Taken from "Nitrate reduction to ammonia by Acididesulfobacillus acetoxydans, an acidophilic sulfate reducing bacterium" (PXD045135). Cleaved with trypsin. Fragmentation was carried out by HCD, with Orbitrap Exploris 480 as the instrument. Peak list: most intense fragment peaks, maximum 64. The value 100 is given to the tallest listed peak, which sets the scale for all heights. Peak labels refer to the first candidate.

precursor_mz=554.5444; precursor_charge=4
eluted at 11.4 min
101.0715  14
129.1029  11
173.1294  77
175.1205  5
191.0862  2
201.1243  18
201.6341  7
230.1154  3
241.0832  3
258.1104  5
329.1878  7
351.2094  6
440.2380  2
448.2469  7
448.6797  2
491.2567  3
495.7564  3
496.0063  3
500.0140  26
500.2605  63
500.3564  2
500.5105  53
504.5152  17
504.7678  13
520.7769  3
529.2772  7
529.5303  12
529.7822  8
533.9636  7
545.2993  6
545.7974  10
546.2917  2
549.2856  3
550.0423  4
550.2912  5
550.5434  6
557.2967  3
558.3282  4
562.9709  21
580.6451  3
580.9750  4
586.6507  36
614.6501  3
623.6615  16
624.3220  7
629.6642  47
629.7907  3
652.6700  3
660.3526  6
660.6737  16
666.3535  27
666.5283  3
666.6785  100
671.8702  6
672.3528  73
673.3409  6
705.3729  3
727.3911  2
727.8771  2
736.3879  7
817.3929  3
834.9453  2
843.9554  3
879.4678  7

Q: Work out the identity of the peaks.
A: 175.1205 [y1], 201.6341 [y3++], 351.2094 [y6++], 671.8702 [y12++], 448.2469 [y12+++], 736.3879 [y13++], 491.2567 [y13+++], 533.9636 [y14+++], 843.9554 [y15++], 562.9709 [y15+++], 879.4678 [y16++], 586.6507 [y16+++], 629.6642 [y17+++], 672.3528 [y18+++], 504.5152 [y18++++], 705.3729 [y19+++], 201.1243 [b2], 329.1878 [b3], 529.2772 [b15+++], 500.2605 [y4-NH3], 727.3911 [y13-H2O++], 727.8771 [y13-NH3++], 834.9453 [y15-H2O++], 173.1294 [a2], 550.0423 [p-H2O++++], 550.2912 [p-NH3++++], 230.1154 [int(QE-CO)], 258.1104 [int(QE)], 101.0715 [immonium Q], 504.7678 [y18++++ M+1], 550.5434 [p-NH3++++ M+1]

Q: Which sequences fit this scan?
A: TVQEASKEGAVREEALDRAR (very high)